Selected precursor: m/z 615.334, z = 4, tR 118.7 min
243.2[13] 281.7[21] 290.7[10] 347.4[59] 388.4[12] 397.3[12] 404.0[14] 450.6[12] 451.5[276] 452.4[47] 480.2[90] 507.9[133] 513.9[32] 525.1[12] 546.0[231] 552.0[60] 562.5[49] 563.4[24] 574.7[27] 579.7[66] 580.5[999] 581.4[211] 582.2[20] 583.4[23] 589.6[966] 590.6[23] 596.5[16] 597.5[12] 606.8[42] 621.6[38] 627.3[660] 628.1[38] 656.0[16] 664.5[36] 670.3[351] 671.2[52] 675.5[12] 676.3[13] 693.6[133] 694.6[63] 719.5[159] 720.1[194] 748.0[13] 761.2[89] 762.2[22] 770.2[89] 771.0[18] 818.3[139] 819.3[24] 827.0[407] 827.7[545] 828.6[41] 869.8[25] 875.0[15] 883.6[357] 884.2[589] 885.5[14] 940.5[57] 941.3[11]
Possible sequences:
1. [TMTpro]-EVGSHFDDFVTNLIEK[TMTpro]	99%
Mods: a TMTpro tag on the N-terminus and a TMTpro tag on K16
Formula: C99[13C]14H174N22[15N]4O34
Explained intensity: 42%
Backbone bonds with an ion: 7 of 15
From protein: Sterol O-acyltransferase 1 (SOAT1, P35610)
Residues: 68-83
Precursor neutral mass: 2457.307 Da
Order taken from the database: E1-F9
Fragment assignments: 451.5: y1; 580.5: y2; 693.6: y3; 347.4: y3++; 670.3: b9++; 719.5: b10++; 770.2: b11++; 827.0: b12++; 883.6: b13++; 761.2: b11-H2O++; 452.4: y1 isotope; 581.4: y2 isotope; 694.6: y3 isotope

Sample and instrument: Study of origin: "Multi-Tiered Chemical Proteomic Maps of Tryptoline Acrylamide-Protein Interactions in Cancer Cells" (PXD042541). The sample was prepared from Homo sapiens. Protein digestion was performed with trypsin. Fragmented by CID. Low-resolution MS/MS; allow 0.5 m/z on fragment masses.